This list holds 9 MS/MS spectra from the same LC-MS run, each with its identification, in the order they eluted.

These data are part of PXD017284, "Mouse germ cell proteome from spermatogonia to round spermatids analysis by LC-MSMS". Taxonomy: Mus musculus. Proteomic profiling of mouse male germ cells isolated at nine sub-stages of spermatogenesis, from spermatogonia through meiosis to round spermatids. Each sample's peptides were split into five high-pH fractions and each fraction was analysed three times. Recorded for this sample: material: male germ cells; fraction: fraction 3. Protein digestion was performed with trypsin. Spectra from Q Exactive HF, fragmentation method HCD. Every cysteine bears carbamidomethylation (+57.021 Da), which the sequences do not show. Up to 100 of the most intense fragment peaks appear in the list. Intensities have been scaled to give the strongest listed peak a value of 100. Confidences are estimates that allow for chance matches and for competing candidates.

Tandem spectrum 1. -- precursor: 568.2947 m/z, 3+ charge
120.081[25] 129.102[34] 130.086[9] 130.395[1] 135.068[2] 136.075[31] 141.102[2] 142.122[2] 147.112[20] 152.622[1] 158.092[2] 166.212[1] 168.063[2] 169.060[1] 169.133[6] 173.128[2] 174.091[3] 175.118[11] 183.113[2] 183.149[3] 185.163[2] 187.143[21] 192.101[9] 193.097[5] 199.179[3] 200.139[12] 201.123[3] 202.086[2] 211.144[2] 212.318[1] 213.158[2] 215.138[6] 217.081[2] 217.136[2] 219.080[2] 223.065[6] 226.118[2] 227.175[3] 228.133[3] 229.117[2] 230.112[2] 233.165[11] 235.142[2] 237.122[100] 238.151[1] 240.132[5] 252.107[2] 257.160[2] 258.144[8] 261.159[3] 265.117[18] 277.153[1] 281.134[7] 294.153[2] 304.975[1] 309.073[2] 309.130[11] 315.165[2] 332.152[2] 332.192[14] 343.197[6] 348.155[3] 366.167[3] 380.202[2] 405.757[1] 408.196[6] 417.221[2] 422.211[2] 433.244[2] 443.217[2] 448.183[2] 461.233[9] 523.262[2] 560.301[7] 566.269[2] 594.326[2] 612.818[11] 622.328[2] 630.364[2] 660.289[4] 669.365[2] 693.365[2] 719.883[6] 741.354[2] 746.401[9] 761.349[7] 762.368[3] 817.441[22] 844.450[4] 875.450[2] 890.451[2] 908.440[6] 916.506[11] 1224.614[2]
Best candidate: TYTIGGGHVASVVEGQK 0.99
Precursor error: -3.7 ppm
Fragment ions: 129.10 (y1-H2O); 130.09 (y1-NH3); 136.08 (Imm-Y); 147.11 (y1); 187.14 (internal-TI-CO); 201.12 (internal-VE-CO); 215.14 (internal-TI); 228.13 (internal-IGG); 229.12 (internal-VE); 237.12 (a2); 252.11 (internal-GGH); 257.16 (y2-H2O); 258.14 (y2-NH3); 265.12 (b2); 294.15 (internal-GHV); 309.13 (internal-GGGH); 315.17 (y3-NH3); 332.19 (y3); 348.16 (b3-H2O); 366.17 (b3); 461.23 (y4); 560.30 (y5); 612.82 (y13++); 669.37 (y14++); 719.88 (y15++); 746.40 (y7); 817.44 (y8); 916.51 (y9)

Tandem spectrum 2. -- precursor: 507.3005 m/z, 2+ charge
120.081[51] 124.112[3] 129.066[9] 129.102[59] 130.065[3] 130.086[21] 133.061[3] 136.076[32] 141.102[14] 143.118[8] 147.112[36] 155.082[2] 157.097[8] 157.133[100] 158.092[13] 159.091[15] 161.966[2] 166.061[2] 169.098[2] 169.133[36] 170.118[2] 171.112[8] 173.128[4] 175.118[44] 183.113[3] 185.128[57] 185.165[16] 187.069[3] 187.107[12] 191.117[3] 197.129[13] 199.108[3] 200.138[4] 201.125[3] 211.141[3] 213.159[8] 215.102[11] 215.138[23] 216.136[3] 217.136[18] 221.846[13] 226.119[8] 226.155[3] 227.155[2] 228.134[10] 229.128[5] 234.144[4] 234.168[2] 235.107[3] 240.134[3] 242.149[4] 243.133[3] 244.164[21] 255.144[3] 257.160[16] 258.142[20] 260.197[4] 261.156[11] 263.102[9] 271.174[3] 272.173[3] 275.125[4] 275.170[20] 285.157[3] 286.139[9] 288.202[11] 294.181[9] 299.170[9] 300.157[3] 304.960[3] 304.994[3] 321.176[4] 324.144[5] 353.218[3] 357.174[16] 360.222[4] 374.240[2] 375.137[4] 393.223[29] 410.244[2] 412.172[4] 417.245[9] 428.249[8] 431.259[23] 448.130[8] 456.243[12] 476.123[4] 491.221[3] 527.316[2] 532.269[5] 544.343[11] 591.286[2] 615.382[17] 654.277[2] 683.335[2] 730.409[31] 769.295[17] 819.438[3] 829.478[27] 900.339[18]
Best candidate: ALVDALGVQK 0.99
Precursor error: -5.2 ppm
Fragment ions: 129.10 (y1-H2O); 130.09 (y1-NH3); 147.11 (y1); 157.13 (a2); 185.13 (b2); 242.15 (internal-ALG); 257.16 (y2-H2O); 258.14 (y2-NH3); 275.17 (y2); 285.16 (internal-GVQ); 286.14 (internal-VDA); 300.16 (internal-DAL); 357.17 (internal-DALG); 374.24 (y3); 431.26 (y4); 527.32 (y5-NH3); 544.34 (y5); 615.38 (y6); 730.41 (y7); 829.48 (y8)

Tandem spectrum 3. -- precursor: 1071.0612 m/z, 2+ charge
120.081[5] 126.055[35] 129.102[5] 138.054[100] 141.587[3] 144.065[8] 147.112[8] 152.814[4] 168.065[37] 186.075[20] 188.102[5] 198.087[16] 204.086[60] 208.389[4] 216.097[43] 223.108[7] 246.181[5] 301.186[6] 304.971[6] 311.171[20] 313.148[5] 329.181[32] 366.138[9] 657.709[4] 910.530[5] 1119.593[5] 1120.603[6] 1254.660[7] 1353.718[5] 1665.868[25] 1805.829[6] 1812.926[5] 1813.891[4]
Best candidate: NTIFPSQVTNEHESLVVVK 0.90
Precursor error: -4.0 ppm
Fragment ions: 120.08 (Imm-F); 129.10 (y1-H2O); 147.11 (y1); 188.10 (a2); 198.09 (b2-H2O); 216.10 (b2); 246.18 (y2); 301.19 (a3); 311.17 (b3-H2O); 313.15 (internal-PSQ); 329.18 (b3); 910.53 (y8); 1254.66 (y11); 1353.72 (y12); 1665.87 (y15); 1812.93 (y16)

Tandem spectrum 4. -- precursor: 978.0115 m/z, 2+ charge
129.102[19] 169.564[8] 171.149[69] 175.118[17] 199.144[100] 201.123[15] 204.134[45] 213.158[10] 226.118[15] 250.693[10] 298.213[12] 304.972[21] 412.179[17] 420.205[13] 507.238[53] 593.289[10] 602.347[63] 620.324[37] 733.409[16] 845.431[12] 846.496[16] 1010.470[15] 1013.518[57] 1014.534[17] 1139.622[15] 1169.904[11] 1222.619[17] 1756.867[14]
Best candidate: VVVTGDNMGHVILLSTDGK 0.99
Precursor error: -5.6 ppm
Fragment ions: 129.10 (y1-H2O); 171.15 (a2); 199.14 (b2); 201.12 (internal-VT); 204.13 (y2); 213.16 (internal-VI); 298.21 (b3); 420.21 (y4); 507.24 (y5); 620.32 (y6); 733.41 (y7); 846.50 (y8); 1010.47 (b10); 1139.62 (y11); 1222.62 (b12); 1756.87 (y17)

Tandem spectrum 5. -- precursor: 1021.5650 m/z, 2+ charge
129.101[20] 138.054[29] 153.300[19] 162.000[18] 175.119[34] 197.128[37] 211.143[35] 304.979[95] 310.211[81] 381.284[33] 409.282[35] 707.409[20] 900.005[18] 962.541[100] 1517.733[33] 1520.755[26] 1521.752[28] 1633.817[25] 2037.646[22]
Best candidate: VPIVIQDDSLPTGPPPQIR 0.90
Precursor error: -2.6 ppm
Fragment ions: 175.12 (y1); 197.13 (b2); 211.14 (internal-PI); 310.21 (b3); 381.28 (a4); 409.28 (b4); 707.41 (y6); 962.54 (y9); 1520.76 (y14); 1521.75 (y14 13C)

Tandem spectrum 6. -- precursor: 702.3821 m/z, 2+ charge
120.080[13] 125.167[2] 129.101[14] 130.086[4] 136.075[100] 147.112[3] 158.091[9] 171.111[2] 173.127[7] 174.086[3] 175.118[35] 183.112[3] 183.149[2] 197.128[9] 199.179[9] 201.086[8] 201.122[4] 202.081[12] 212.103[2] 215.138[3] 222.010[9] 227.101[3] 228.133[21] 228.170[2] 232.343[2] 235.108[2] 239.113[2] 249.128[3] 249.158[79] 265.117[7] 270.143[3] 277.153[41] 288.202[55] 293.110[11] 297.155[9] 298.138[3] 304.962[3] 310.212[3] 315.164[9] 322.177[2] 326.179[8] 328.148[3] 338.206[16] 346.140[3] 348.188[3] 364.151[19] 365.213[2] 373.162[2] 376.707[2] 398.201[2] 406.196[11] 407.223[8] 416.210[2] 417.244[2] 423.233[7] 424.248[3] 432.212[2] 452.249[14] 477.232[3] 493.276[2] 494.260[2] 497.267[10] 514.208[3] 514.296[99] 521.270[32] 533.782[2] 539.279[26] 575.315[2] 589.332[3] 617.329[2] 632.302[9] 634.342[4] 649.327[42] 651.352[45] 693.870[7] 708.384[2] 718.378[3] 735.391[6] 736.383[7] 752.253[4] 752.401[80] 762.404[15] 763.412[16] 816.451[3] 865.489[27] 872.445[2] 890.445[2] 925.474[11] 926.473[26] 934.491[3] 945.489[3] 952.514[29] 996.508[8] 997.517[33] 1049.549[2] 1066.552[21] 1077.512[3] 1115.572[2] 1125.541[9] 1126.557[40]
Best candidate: [Gln->pyro-Glu]-QLLNSITHPEIR 0.99
Precursor error: -5.1 ppm
Fragment ions: 158.09 (y1-NH3); 173.13 (internal-SI-CO); 174.09 (internal-NS-CO); 175.12 (y1); 183.11 (internal-SI-H2O); 197.13 (a2); 201.12 (internal-SI); 202.08 (internal-NS); 215.14 (internal-IT); 227.10 (internal-PE); 228.13 (internal-LN); 239.11 (internal-TH); 288.20 (y2); 297.16 (internal-LNS-H2O); 310.21 (a3); 315.16 (internal-LNS); 338.21 (b3); 376.71 (y6++); 416.21 (internal-NSIT); 417.24 (y3); 452.25 (b4); 494.26 (b9++); 497.27 (y4-NH3); 514.30 (y4); 521.27 (b5-H2O); 533.78 (y9++); 539.28 (b5); 651.35 (y5); 693.87 (precursor-NH3++); 736.38 (b7-NH3); 752.40 (y6); 865.49 (y7); 952.51 (y8); 1066.55 (y9)

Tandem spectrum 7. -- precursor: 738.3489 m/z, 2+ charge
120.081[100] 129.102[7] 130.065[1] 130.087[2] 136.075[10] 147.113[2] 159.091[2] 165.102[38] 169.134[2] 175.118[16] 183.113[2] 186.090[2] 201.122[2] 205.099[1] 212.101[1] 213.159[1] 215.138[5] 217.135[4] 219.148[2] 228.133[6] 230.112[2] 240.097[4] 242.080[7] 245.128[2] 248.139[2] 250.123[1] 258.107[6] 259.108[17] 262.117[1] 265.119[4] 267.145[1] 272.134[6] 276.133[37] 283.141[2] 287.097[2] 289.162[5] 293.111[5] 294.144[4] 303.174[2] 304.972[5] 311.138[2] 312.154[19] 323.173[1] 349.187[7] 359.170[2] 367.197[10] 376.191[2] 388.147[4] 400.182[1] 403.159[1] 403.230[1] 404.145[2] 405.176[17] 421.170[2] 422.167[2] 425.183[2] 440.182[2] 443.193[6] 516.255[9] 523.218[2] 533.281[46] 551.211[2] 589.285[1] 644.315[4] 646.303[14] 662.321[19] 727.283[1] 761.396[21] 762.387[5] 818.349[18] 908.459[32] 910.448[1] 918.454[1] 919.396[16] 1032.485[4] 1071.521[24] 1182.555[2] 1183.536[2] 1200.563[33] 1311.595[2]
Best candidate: FQEYFVEPFNR 0.99
Precursor error: -3.3 ppm
Fragment ions: 120.08 (Imm-F); 136.08 (Imm-Y); 175.12 (y1); 217.14 (internal-PF-CO); 230.11 (internal-QE-CO); 240.10 (internal-QE-H2O); 245.13 (internal-PF); 248.14 (a2); 258.11 (internal-QE); 259.11 (b2-NH3); 262.12 (internal-FN); 265.12 (internal-EY-CO); 272.13 (y2-NH3); 276.13 (b2); 283.14 (internal-YF-CO); 289.16 (y2); 293.11 (internal-EY); 311.14 (internal-YF); 359.17 (internal-PFN); 388.15 (b3-NH3); 403.16 (internal-QEY-H2O); 405.18 (b3); 421.17 (internal-QEY); 422.17 (internal-EYF-H2O); 440.18 (internal-EYF); 516.26 (y4-NH3); 533.28 (y4); 551.21 (b4-NH3); 644.32 (y5-H2O); 662.32 (y5); 761.40 (y6); 908.46 (y7); 1071.52 (y8); 1182.56 (y9-H2O); 1183.54 (y9-NH3); 1200.56 (y9); 1311.60 (y10-NH3)

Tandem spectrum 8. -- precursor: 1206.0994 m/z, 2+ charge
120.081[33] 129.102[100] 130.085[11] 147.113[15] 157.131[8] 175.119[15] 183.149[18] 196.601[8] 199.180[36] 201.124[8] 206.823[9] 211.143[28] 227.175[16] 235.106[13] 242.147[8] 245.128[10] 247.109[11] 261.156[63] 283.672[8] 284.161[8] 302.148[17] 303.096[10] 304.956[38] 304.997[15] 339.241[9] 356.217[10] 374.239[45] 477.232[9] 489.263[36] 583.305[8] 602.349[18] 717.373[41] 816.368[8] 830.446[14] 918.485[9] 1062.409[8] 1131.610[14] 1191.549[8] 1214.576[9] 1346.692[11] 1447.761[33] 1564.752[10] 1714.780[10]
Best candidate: LLESFENMTSQTSLIDLDIGGK 0.99
Precursor error: -3.9 ppm
Fragment ions: 120.08 (Imm-F); 129.10 (y1-H2O); 130.09 (y1-NH3); 147.11 (y1); 199.18 (a2); 201.12 (internal-SL); 227.18 (b2); 235.11 (internal-SF); 261.16 (y3); 356.22 (b3); 374.24 (y4); 477.23 (internal-LESF); 489.26 (y5); 602.35 (y6); 717.37 (y7); 816.37 (b7-NH3); 830.45 (y8); 1131.61 (y11); 1346.69 (y13); 1447.76 (y14)

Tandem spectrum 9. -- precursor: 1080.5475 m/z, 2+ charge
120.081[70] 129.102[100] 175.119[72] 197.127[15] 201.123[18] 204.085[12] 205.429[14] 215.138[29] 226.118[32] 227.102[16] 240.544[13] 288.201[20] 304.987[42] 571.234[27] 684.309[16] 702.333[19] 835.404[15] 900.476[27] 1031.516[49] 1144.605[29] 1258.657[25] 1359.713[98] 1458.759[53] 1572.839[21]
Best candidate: ESDKELVTNLMNQIQELR 0.90
Precursor error: -4.1 ppm
Fragment ions: 175.12 (y1); 201.12 (internal-VT); 288.20 (y2); 571.23 (b5-H2O); 684.31 (b6-H2O); 702.33 (b6); 900.48 (y7); 1031.52 (y8); 1144.61 (y9); 1258.66 (y10); 1359.71 (y11); 1458.76 (y12)